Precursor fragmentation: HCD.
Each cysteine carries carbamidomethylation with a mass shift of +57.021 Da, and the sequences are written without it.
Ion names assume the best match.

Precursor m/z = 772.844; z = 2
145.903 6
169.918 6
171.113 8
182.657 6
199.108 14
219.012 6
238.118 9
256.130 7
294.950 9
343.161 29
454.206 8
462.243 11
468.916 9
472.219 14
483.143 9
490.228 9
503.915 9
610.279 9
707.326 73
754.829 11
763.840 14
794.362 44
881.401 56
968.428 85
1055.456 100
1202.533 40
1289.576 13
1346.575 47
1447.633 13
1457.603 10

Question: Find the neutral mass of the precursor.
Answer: M = (m/z − 1.00728) × 2 = 1543.673 Da.

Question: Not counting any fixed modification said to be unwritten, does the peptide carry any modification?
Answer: Modifications to report: none.

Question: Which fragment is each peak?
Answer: 171.113: a2; 199.108: b2; 238.118: b3-18; 256.130: b3; 343.161: b4; 472.219: b5-18; 490.228: b5; 610.279: y6; 707.326: y7; 763.840: precursor-18(2+); 794.362: y8; 881.401: y9; 968.428: y10; 1055.456: y11; 1202.533: y12; 1289.576: y13; 1346.575: y14; 1447.633: y15

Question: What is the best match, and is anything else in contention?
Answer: PTGSFSSSSPSSSSSR, firm, 99%

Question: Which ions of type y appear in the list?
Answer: y6, y7, y8, y9, y10, y11, y12, y13, y14 and y15.

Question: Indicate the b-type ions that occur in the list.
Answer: b2, b3, b4 and b5.

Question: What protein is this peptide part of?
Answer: Zeta-sarcoglycan (SGCZ, Q96LD1), residues 249 to 264.